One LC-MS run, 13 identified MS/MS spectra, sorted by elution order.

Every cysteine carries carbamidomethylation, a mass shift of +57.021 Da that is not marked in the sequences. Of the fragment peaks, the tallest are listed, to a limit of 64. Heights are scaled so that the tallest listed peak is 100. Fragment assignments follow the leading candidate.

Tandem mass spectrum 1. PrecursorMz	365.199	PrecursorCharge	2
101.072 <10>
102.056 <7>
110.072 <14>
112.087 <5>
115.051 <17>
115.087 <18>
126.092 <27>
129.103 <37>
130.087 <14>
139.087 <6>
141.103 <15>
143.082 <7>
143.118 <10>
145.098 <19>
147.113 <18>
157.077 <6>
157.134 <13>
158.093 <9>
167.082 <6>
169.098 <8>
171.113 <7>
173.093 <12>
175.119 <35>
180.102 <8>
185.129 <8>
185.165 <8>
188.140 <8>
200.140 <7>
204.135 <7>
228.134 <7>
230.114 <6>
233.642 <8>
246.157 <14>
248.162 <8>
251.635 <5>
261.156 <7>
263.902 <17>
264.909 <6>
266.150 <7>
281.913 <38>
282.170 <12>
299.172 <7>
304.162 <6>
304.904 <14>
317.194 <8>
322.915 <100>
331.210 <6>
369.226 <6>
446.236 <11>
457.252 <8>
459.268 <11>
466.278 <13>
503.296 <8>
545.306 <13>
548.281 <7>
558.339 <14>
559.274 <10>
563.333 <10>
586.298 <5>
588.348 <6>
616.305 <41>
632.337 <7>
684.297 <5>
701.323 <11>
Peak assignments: 175.119 = y1 +R | 304.162 = y2 +E | 251.635 = y4 2+ +PT | 616.305 = y6 +GG | 171.113 = b2 +IG | 228.134 = b3 +G | 158.093 = y1-NH3 | 143.118 = a2 | 200.140 = a3 | 102.056 = imm E | 112.087 = imm R-NH3
Possible identities: {"IGGPTER": "98%"}
PTMs: none
Matched intensity: 17%
Protein's organism: Chlorella vulgaris
Observed mass: 728.383 Da
Residues the ladder does not order: P4-T5

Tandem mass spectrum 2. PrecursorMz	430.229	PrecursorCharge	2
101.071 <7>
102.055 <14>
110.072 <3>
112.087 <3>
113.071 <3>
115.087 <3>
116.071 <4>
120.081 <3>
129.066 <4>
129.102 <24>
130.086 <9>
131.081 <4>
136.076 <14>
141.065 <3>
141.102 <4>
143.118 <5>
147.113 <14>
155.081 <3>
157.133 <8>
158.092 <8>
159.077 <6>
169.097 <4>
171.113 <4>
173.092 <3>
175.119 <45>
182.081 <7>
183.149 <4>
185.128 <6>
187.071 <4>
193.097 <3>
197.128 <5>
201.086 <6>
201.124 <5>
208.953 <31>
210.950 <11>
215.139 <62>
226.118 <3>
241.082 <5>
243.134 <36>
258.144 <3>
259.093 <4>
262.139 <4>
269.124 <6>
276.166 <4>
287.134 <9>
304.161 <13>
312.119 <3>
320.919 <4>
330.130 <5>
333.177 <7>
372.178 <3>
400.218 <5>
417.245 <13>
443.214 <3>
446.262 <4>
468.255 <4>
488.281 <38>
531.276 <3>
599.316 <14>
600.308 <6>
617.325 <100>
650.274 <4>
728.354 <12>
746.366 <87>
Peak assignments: 175.119 = y1 +R | 304.161 = y2 +E | 417.245 = y3 +L | 488.281 = y4 +A | 617.325 = y5 +E | 746.366 = y6 +E | 243.134 = b2 +IE | 372.178 = b3 +E | 443.214 = b4 +A | 158.092 = y1-NH3 | 287.134 = y2-NH3 | 400.218 = y3-NH3 | 599.316 = y5-H2O | 728.354 = y6-H2O | 215.139 = a2 | 157.133 = int(AL-CO) | 173.092 = int(EA-CO) | 185.128 = int(AL) | 201.086 = int(EA) | 241.082 = int(EE-H2O) | 259.093 = int(EE) | 312.119 = int(EEA-H2O) | 330.130 = int(EEA) | 102.055 = imm E | 112.087 = imm R-NH3
Possible identities: {"IEEALER": "99%"}
PTMs: none
Matched intensity: 68%
Protein's organism: Chlorella vulgaris
Observed mass: 858.443 Da
Residues the ladder does not order: none

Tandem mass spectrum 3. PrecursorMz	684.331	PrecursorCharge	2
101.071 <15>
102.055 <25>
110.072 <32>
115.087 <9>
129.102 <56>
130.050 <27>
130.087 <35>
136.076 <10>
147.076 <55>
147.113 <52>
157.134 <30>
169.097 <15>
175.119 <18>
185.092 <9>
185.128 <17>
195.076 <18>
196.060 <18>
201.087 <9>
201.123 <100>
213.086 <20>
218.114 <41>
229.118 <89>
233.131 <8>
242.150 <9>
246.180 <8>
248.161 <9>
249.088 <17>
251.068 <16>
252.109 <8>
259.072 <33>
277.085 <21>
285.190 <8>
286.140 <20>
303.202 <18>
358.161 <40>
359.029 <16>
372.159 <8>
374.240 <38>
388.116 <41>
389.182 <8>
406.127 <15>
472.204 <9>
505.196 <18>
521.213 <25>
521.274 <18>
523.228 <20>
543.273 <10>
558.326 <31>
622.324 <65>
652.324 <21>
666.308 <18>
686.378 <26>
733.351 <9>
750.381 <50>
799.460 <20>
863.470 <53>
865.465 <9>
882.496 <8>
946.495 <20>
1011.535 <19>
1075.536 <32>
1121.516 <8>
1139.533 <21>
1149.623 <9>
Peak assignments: 147.113 = y1 +K | 246.180 = y2 +V | 303.202 = y3 +G | 374.240 = y4 +A | 521.274 = y5 +M(ox) | 622.324 = y6 +T | 750.381 = y7 +Q | 863.470 = y8 +L | 1139.533 = y10 +EM(ox) | 229.118 = b2 +VE | 358.161 = b3 +E | 505.196 = b4 +M(ox) | 129.102 = y1-H2O | 130.087 = y1-NH3 | 285.190 = y3-H2O | 558.326 = y6-CH4SO | 686.378 = y7-CH4SO | 733.351 = y7-NH3 | 946.495 = y9-CH4SO | 201.123 = a2 | 388.116 = int(EEM(ox)-H2O) | 389.182 = int(M(ox)LQ) | 406.127 = int(EEM(ox)) | 101.071 = imm Q | 102.055 = imm E
Possible identities: {"VEEM(ox)LQTM(ox)AGVK": "99%"}
PTMs: oxidation on M4 and oxidation on M8
Matched intensity: 55%
Protein's organism: Chlorella vulgaris
Observed mass: 1366.647 Da
Residues the ladder does not order: V1-E2

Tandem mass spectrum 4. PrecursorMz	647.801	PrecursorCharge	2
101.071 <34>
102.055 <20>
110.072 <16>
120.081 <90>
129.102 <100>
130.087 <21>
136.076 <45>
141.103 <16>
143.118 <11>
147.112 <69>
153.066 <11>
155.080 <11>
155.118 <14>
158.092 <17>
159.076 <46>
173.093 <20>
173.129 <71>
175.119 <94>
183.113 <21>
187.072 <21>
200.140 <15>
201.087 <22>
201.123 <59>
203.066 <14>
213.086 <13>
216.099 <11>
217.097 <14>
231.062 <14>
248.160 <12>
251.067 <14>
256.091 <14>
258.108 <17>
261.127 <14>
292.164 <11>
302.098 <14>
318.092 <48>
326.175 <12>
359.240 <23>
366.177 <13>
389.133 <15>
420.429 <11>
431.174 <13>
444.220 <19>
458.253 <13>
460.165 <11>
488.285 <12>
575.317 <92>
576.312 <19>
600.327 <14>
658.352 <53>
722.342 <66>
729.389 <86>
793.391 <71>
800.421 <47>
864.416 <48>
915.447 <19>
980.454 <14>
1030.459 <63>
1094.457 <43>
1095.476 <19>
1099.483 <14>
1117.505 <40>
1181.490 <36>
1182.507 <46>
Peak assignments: 175.119 = y1 +R | 359.240 = y3 +AI | 488.285 = y4 +E | 575.317 = y5 +S | 722.342 = y6 +M(ox) | 793.391 = y7 +A | 864.416 = y8 +A | 1094.457 = y10 +DD | 1181.490 = y11 +S | 201.123 = b2 +LS | 431.174 = b4 +DD | 158.092 = y1-NH3 | 658.352 = y6-CH4SO | 729.389 = y7-CH4SO | 800.421 = y8-CH4SO | 915.447 = y9-CH4SO | 1117.505 = y11-CH4SO | 183.113 = b2-H2O | 173.129 = a2 | 258.108 = int(DAA) | 302.098 = int(DDA) | 318.092 = int(SDD) | 389.133 = int(SDDA) | 102.055 = imm E
Possible identities: {"LSDDAAM(ox)SEAIR": "99%"}
PTMs: oxidation on M7
Matched intensity: 52%
Protein's organism: Chlorella vulgaris
Observed mass: 1293.587 Da
Residues the ladder does not order: A10-I11

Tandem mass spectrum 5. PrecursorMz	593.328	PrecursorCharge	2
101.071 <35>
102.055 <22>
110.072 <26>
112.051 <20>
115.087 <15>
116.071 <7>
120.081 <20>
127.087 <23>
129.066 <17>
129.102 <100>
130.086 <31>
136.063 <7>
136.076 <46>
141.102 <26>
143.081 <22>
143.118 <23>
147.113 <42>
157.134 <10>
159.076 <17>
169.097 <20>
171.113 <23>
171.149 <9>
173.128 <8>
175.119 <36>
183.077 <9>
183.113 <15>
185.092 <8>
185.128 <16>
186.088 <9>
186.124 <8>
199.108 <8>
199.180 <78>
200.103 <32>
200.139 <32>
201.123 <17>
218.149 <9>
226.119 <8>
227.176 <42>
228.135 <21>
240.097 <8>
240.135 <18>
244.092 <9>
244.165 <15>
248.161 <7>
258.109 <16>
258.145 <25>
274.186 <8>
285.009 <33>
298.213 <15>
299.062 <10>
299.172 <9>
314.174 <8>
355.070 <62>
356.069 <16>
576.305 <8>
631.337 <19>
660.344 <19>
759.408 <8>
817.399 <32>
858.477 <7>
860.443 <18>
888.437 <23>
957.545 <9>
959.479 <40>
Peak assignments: 147.113 = y1 +K | 631.337 = y6 | 817.399 = y8 +GE | 888.437 = y9 +A | 959.479 = y10 +A | 227.176 = b2 +LL | 298.213 = b3 +A | 129.102 = y1-H2O | 130.086 = y1-NH3 | 258.145 = y2-H2O | 199.180 = a2 | 200.103 = int(AAG) | 240.097 = int(AGE-H2O) | 244.092 = int(GEG) | 258.109 = int(AGE) | 299.172 = int(VQA) | 101.071 = imm Q | 102.055 = imm E
Possible identities: {"LLAAGEGVQAEK": "90%"}
PTMs: none
Matched intensity: 43%
Protein's organism: Chlorella vulgaris
Observed mass: 1184.641 Da
Residues the ladder does not order: G5-E6, G7-E11

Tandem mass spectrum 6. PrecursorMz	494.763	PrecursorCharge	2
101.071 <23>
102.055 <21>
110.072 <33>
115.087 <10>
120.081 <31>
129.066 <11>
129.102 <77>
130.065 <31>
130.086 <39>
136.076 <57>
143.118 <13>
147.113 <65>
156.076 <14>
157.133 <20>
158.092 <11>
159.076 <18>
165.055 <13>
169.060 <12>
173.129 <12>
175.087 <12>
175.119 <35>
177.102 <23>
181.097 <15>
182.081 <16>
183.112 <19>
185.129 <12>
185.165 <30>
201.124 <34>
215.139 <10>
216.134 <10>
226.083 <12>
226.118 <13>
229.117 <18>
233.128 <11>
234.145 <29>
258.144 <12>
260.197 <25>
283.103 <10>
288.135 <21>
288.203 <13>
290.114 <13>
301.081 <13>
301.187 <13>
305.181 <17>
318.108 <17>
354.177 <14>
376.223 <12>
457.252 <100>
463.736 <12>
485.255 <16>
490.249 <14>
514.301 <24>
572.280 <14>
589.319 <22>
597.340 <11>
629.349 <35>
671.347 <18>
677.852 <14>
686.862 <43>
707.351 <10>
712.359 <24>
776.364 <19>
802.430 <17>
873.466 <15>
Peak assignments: 147.113 = y1 +K | 260.197 = y2 +I | 490.249 = y4 +DD | 589.319 = y5 +V | 802.430 = y8 +GGV | 129.102 = y1-H2O | 130.086 = y1-NH3 | 169.060 = b2-NH3 | 226.083 = b3-NH3 | 283.103 = b4-NH3 | 101.071 = a1 | 158.092 = a2 | 485.255 = precursor-H2O 2+
Possible identities: {"QGGGVVDDIK isolated at M+1": "85%"}
PTMs: none
Matched intensity: 25%
Observed mass: 987.511 Da (M+1 peak)
Residues the ladder does not order: Q1-G2, G3-V5

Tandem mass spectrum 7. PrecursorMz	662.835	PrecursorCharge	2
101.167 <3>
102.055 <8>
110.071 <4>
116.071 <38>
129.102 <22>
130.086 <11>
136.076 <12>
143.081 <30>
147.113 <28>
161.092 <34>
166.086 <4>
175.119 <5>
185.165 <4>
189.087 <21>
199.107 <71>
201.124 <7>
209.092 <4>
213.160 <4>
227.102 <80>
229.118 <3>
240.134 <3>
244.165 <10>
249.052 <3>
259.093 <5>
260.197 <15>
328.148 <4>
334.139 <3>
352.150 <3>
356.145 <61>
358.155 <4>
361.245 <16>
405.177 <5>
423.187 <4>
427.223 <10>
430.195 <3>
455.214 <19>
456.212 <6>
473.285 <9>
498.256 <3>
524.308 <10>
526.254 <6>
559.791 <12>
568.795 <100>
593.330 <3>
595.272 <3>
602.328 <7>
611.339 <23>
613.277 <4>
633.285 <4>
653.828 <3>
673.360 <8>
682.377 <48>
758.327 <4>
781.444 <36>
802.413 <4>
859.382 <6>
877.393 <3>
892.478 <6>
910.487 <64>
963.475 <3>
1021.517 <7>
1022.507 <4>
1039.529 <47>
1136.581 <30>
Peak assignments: 147.113 = y1 +K | 260.197 = y2 +L | 361.245 = y3 +T | 524.308 = y4 +Y | 611.339 = y5 +S | 682.377 = y6 +A | 781.444 = y7 +V | 910.487 = y8 +E | 1039.529 = y9 +E | 1136.581 = y10 +P | 568.795 = y10 2+ | 189.087 = b2 +ST | 129.102 = y1-H2O | 130.086 = y1-NH3 | 593.330 = y5-H2O | 892.478 = y8-H2O | 1021.517 = y9-H2O | 1022.507 = y9-NH3 | 559.791 = y10-H2O 2+ | 161.092 = a2 | 653.828 = precursor-H2O 2+ | 199.107 = int(TP) | 201.124 = int(EV-CO) | 209.092 = int(PE-H2O) | 227.102 = int(PE) | 229.118 = int(EV) | 259.093 = int(EE) | 328.148 = int(TPE) | 334.139 = int(SYT-H2O) | 352.150 = int(SYT) | 356.145 = int(PEE) | 423.187 = int(ASYT) | 455.214 = int(PEEV) | 526.254 = int(PEEVA) | 613.277 = int(PEEVAS) | 102.055 = imm E | 136.076 = imm Y
Possible identities: {"STPEEVASYTLK": "99%"}
PTMs: none
Matched intensity: 81%
Protein's organism: Chlorella vulgaris
Observed mass: 1323.655 Da
Residues the ladder does not order: S1-T2

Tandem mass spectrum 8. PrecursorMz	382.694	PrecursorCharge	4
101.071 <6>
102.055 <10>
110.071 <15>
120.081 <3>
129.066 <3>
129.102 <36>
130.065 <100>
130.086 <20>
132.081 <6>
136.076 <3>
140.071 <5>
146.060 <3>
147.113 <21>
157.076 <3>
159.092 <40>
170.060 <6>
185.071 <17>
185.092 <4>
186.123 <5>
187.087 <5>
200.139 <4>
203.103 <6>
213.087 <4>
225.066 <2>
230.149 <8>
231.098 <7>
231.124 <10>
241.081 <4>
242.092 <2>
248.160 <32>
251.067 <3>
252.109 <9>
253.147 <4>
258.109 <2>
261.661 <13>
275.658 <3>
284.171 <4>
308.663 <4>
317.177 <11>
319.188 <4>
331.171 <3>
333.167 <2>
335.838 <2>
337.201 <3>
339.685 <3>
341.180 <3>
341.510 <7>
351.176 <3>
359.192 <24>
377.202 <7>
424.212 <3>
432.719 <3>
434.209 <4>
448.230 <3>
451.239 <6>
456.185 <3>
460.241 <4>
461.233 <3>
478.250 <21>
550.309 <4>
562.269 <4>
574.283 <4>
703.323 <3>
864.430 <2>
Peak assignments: 147.113 = y1 +K | 248.160 = y2 +T | 377.202 = y3 +E | 478.250 = y4 +T | 200.139 = b2 +AK | 337.201 = b3 +H | 451.239 = b4 +N | 550.309 = b5 +V | 275.658 = b5 2+ | 339.685 = b6 2+ +Q | 864.430 = b8 +EG | 432.719 = b8 2+ | 129.102 = y1-H2O | 130.086 = y1-NH3 | 230.149 = y2-H2O | 359.192 = y3-H2O | 460.241 = y4-H2O | 319.188 = b3-H2O | 434.209 = b4-NH3 | 331.171 = b6-NH3 2+ | 203.103 = int(TE-CO) | 213.087 = int(TE-H2O) | 231.098 = int(TE) | 252.109 = int(HN) | 258.109 = int(QE) | 351.176 = int(HNV) | 101.071 = imm Q | 102.055 = imm E | 110.071 = imm H | 159.092 = imm W
Possible identities: {"AKHNVQEGWTETK": "99%"}
PTMs: none
Matched intensity: 55%
Observed mass: 1526.747 Da
Residues the ladder does not order: A1-K2, E7-G8

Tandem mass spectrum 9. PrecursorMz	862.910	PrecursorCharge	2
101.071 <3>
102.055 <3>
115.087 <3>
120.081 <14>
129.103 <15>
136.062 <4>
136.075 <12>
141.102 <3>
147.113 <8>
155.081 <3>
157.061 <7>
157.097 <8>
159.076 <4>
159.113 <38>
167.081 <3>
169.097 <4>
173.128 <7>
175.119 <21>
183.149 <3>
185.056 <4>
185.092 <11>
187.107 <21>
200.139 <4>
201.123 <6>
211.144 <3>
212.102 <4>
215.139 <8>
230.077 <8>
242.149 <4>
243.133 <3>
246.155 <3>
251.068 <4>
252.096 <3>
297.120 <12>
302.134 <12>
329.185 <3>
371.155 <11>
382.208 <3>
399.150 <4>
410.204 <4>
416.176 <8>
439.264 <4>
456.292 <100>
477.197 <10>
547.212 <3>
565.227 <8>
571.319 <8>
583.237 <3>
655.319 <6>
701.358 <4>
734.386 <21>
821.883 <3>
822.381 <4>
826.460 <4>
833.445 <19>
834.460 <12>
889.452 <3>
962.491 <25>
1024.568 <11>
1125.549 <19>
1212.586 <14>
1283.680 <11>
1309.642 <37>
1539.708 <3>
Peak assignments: 175.119 = y1 +R | 246.155 = y2 +A | 456.292 = y4 +PI | 571.319 = y5 +D | 734.386 = y6 +Y | 833.445 = y7 +V | 962.491 = y8 +E | 1125.549 = y9 +Y | 1212.586 = y10 +S | 1309.642 = y11 +P | 655.319 = y11 2+ | 187.107 = b2 +SV | 302.134 = b3 +D | 416.176 = b4 +N | 439.264 = y4-NH3 | 169.097 = b2-H2O | 399.150 = b4-NH3 | 583.237 = b6-NH3 | 159.113 = a2 | 157.097 = int(PS-CO) | 167.081 = int(PS-H2O) | 183.149 = int(PI-CO) | 185.092 = int(PS) | 211.144 = int(PI) | 212.102 = int(NP) | 230.077 = int(DN) | 477.197 = int(PSYE) | 102.055 = imm E | 136.075 = imm Y
Possible identities: {"SVDNPSYEVYDPIAR": "99%"}
PTMs: none
Matched intensity: 68%
Protein's organism: Chlorella vulgaris
Observed mass: 1723.805 Da
Residues the ladder does not order: S1-V2, P12-I13

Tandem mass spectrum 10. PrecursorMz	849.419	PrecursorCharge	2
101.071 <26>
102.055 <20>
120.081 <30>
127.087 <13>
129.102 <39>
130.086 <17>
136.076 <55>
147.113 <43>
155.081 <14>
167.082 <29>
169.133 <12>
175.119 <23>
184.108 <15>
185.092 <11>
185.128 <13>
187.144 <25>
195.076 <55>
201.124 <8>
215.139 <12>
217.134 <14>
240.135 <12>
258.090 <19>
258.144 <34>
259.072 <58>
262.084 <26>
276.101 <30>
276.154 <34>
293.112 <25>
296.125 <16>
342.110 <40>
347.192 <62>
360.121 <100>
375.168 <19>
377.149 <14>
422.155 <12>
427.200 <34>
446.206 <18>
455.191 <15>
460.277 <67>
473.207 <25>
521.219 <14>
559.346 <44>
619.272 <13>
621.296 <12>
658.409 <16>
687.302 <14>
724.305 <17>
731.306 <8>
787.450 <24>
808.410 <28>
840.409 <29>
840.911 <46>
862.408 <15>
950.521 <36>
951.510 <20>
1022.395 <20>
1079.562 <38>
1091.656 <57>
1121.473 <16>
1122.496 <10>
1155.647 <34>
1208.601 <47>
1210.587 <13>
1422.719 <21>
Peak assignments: 147.113 = y1 +K | 276.154 = y2 +E | 347.192 = y3 +A | 460.277 = y4 +L | 559.346 = y5 +V | 658.409 = y6 +V | 787.450 = y7 +E | 950.521 = y8 +Y | 1079.562 = y9 +E | 1208.601 = y10 +E | 1422.719 = y12 +TL | 276.101 = b2 +QM(ox) | 377.149 = b3 +T | 619.272 = b5 +LE | 129.102 = y1-H2O | 130.086 = y1-NH3 | 258.144 = y2-H2O | 258.090 = b2-H2O | 259.072 = b2-NH3 | 360.121 = b3-NH3 | 473.207 = b4-NH3 | 1121.473 = b9-H2O | 101.071 = a1 | 840.409 = precursor-H2O 2+ | 840.911 = precursor-NH3 2+ | 185.128 = int(LA) | 187.144 = int(TL-CO) | 215.139 = int(TL) | 293.112 = int(EY) | 422.155 = int(EEY) | 102.055 = imm E | 136.076 = imm Y
Possible identities: {"QM(ox)TLEEYEVVLAEK": "99%"}
PTMs: oxidation on M2
Matched intensity: 61%
Protein's organism: Chlorella vulgaris
Observed mass: 1696.823 Da
Residues the ladder does not order: Q1-M2

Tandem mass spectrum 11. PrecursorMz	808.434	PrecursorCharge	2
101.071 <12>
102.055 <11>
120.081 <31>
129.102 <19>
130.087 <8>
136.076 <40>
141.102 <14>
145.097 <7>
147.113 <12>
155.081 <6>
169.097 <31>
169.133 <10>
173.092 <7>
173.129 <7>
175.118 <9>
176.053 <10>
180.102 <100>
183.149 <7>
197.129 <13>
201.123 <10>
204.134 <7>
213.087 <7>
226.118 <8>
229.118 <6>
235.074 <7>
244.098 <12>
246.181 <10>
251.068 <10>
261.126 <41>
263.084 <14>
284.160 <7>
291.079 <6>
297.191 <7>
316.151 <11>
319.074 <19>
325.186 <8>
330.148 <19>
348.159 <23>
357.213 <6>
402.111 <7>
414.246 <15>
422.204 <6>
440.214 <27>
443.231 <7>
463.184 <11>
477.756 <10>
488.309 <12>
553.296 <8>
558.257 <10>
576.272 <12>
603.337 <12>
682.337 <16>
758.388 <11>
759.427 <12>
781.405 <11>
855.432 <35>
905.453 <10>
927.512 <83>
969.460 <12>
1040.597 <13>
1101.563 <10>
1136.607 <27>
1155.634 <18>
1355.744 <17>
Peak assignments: 147.113 = y1 +K | 246.181 = y2 +V | 488.309 = y4 +IE | 603.337 = y5 +D | 759.427 = y7 +GV | 927.512 = y9 +PA | 1040.597 = y10 +L | 1155.634 = y11 +D | 1355.744 = y13 +SL | 261.126 = b2 +LM(ox) | 348.159 = b3 +S | 576.272 = b5 +LD | 129.102 = y1-H2O | 130.087 = y1-NH3 | 357.213 = y3-H2O | 197.129 = b2-CH4SO | 284.160 = b3-CH4SO | 330.148 = b3-H2O | 443.231 = b4-H2O | 558.257 = b5-H2O | 226.118 = int(PAG) | 316.151 = int(SLD) | 325.186 = int(PAGV) | 440.214 = int(PAGVD) | 463.184 = int(M(ox)SLD) | 553.296 = int(PAGVDI) | 102.055 = imm E
Possible identities: {"LM(ox)SLDLPAGVDIEVK": "99%"}
PTMs: oxidation on M2
Matched intensity: 44%
Protein's organism: Chlorella vulgaris
Observed mass: 1614.853 Da
Residues the ladder does not order: L1-M2, P7-A8, G9-V10, I12-E13

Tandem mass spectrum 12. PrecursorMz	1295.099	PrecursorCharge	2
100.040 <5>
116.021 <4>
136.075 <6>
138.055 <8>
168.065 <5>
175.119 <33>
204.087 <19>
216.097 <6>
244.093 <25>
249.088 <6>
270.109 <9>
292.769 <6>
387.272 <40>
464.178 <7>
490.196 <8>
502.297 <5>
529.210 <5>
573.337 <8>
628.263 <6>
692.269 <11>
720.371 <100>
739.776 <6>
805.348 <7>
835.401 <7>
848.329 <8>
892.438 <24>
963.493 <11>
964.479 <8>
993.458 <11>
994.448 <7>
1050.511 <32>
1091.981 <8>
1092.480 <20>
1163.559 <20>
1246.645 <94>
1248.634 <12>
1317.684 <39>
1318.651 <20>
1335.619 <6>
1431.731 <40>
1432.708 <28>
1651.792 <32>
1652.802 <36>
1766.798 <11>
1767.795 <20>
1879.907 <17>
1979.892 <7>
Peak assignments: 175.119 = y1 +R | 387.272 = y3 +LV | 502.297 = y4 +D | 573.337 = y5 +A | 892.438 = y8 +GDF | 963.493 = y9 +A | 1050.511 = y10 +S | 1246.645 = y12 +PV | 1317.684 = y13 +A | 1431.731 = y14 +N | 1651.792 = y16 +GY | 1879.907 = y18 +LD | 216.097 = b3 +GGT | 464.178 = b5 +M(ox)T | 692.269 = b7-H2O | 805.348 = b8-H2O | 244.093 = int(AGD) | 249.088 = int(TM(ox)) | 136.075 = imm Y | 1652.802 = y16 isotope
Possible identities: {"GGTM(ox)TM(ox)VLDGYNAPVSAGDFADLVR": "99%"}
PTMs: oxidation on M4 and oxidation on M6
Matched intensity: 56%
Protein's organism: Chlorella vulgaris
Observed mass: 2588.183 Da
Residues the ladder does not order: G1-T3, M4-T5, M6-V7, L8-D9, G10-Y11, P14-V15, G18-F20, L23-V24

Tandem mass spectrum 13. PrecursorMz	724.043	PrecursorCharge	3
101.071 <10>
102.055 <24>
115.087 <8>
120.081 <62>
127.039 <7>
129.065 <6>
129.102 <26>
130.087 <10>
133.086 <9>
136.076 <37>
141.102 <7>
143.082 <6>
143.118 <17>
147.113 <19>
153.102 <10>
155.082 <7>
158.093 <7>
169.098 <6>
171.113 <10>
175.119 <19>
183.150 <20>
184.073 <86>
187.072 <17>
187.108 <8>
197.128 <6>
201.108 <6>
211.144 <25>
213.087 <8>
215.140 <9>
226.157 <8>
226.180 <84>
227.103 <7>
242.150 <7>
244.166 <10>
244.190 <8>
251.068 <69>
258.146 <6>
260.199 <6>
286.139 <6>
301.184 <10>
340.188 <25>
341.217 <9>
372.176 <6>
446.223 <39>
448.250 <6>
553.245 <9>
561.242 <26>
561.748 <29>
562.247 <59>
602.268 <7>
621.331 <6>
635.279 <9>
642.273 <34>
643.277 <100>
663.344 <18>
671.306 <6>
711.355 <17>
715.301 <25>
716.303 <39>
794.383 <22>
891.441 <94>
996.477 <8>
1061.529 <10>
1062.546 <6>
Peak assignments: 147.113 = y1 +K | 244.166 = y2 +P | 301.184 = y3 +G | 448.250 = y4 +F | 663.344 = y6 +NT | 794.383 = y7 +M | 891.441 = y8 +P | 446.223 = y8 2+ | 1061.529 = y10 +GL | 187.072 = b2 +AD | 286.139 = b3 +V | 996.477 = b9 | 129.102 = y1-H2O | 130.087 = y1-NH3 | 258.146 = a3 | 340.188 = int(PLE) | 372.176 = int(ELE) | 711.355 = int(PLELEE) | 102.055 = imm E | 120.081 = imm F
Possible identities: {"ADVPLELEEIGLPMNTFGPK": "99%"}
PTMs: none
Matched intensity: 33%
Protein's organism: Chlorella vulgaris
Observed mass: 2169.107 Da
Residues the ladder does not order: A1-D2, P4-E9, G11-L12, N15-T16

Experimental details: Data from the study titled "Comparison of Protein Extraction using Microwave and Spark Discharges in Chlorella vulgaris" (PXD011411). Sample source (organism): Chlorella vulgaris. Conditions of this sample: material: whole cells; treatment: spark discharge; extract: pellet; time: directly processed. The digesting enzyme was trypsin. Spectra were recorded on Q Exactive using HCD fragmentation.